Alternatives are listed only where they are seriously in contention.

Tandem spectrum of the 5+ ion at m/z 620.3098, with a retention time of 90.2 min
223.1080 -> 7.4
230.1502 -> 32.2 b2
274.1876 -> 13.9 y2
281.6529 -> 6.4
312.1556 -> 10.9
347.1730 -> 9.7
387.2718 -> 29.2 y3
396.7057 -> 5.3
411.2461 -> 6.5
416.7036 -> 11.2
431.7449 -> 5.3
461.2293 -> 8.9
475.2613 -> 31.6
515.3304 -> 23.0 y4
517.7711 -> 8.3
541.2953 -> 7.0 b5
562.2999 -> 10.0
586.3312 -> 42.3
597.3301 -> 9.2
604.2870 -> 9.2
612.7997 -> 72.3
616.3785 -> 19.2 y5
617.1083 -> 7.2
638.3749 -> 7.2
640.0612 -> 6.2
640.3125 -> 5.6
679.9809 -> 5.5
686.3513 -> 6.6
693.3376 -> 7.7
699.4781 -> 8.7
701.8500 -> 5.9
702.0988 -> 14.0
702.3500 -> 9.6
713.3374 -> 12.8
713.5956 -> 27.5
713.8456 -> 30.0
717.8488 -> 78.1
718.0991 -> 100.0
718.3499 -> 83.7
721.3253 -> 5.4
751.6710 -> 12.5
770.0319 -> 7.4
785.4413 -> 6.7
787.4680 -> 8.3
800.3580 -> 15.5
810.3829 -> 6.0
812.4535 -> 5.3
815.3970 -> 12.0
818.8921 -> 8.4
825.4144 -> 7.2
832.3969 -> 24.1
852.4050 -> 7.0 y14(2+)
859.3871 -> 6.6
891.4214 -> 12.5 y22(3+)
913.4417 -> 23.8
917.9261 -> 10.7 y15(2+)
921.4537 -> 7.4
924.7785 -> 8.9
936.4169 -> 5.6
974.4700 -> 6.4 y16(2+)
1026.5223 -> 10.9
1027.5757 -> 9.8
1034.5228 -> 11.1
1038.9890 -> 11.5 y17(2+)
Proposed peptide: TKPVDLHMVELMEM[Oxidation]QHKSDTDTQLVR
Conf.: good
Could also be: TKPVDLHMVELM[Oxidation]EMQHKSDTDTQLVR, speculative
Same sequence; the site is what is uncertain.
PTMs: oxidation on M14
Mass error: +2.7 ppm
Cleavages seen: 11 of 25
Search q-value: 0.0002
Protein: Chaperonin containing TCP1 subunit 6 (CCT6, Q9VXQ5)
Location: 185-210
Observed mass: 3096.513 Da
Order not shown by the fragments: T1-K2, P3-V4, L6-V9, E13-D21, V25-R26

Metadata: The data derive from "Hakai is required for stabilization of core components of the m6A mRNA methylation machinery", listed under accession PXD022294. The biological source of the sample is Drosophila melanogaster. Conditions of this sample: strain: S2R+; material: cells; silac mix: Hakai knockdown (heavy) vs lacZ control knockdown (light), forward. Protease: trypsin. Acquisition: HCD on Q Exactive Plus.